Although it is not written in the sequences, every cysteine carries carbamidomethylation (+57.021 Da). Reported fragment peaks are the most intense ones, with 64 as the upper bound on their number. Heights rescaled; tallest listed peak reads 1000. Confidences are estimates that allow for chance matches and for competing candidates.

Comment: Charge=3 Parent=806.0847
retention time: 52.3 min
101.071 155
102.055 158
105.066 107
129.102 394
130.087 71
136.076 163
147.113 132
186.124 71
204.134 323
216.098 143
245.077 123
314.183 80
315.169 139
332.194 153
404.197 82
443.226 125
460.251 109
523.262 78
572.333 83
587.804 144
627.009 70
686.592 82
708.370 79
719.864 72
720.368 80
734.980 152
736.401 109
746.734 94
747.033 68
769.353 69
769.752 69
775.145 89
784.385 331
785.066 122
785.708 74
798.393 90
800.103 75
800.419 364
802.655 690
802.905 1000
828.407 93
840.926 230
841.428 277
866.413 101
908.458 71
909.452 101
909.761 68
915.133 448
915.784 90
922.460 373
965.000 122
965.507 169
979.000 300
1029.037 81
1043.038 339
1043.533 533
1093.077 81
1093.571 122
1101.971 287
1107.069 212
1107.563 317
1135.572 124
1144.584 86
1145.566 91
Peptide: N[Ammonia-loss]ALRRPSYTNGPQEIYIQQGK
Estimated confidence: 0.15
Other candidates: NALRRPSYTN[Ammonia-loss]GPQEIYIQQGK - 0.15; NALRRPSYTNGPQ[Ammonia-loss]EIYIQQGK - 0.05
Explained peaks, assuming the first: 147.113 is y1 | 204.134 is y2 | 332.194 is y3 | 460.251 is y4 | 736.401 is y6 | 719.864 is b13^2+ | 784.385 is b14^2+ | 840.926 is b15^2+ | 922.460 is b16^2+ | 979.000 is b17^2+ | 1043.038 is b18^2+ | 1107.069 is b19^2+ | 1135.572 is b20^2+ | 129.102 is y1-H2O | 130.087 is y1-NH3 | 186.124 is y2-H2O | 314.183 is y3-H2O | 315.169 is y3-NH3 | 443.226 is y4-NH3 | 101.071 is Imm-Q | 102.055 is Imm-E | 136.076 is Imm-Y | 720.368 is b13^2+ iso1 | 841.428 is b15^2+ iso1 | 1043.533 is b18^2+ iso1 | 1107.563 is b19^2+ iso1

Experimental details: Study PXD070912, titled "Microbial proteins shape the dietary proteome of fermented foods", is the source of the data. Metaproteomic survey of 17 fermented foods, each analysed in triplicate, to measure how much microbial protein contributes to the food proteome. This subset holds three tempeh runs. The sample: material: tempeh; extract: SDS lysate, S-Trap tryptic peptides. Digestion enzyme: trypsin. Note that the data were acquired on Orbitrap Exploris 480 with HCD fragmentation.